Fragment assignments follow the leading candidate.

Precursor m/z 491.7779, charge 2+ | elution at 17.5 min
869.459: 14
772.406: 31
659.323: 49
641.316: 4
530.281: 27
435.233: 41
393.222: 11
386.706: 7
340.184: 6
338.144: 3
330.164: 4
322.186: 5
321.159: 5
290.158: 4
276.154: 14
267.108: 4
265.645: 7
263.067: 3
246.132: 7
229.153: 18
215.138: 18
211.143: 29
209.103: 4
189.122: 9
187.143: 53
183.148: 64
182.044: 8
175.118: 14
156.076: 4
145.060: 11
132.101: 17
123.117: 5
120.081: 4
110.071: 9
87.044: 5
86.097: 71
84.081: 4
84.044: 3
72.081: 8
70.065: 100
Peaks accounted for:
- Imm-P, 70.065
- Imm-E-H2O, 84.044
- Imm-L/I, 86.097
- Imm-H, 110.071
- Imm-F, 120.081
- y1, 175.118
- a2, 183.148
- internal-HA, 209.103
- b2, 211.143
- y4^2, 265.645
- internal-EH, 267.108
- y5-H2O^2, 321.159
- y2, 322.186
- y5^2, 330.164
- internal-EHA, 338.144
- internal-PIE, 340.184
- y6^2, 386.706
- y3, 393.222
- y7^2, 435.233
- y4, 530.281
- y5-H2O, 641.316
- y5, 659.323
- y6, 772.406
- y7, 869.459
Top candidate: LPIEHAFR
Conf.: very high
Calculated mass: 981.5396 Da
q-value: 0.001
Residues whose order the peaks leave open: none

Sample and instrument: Proteins were cut into peptides with trypsin. Precursors were fragmented using HCD.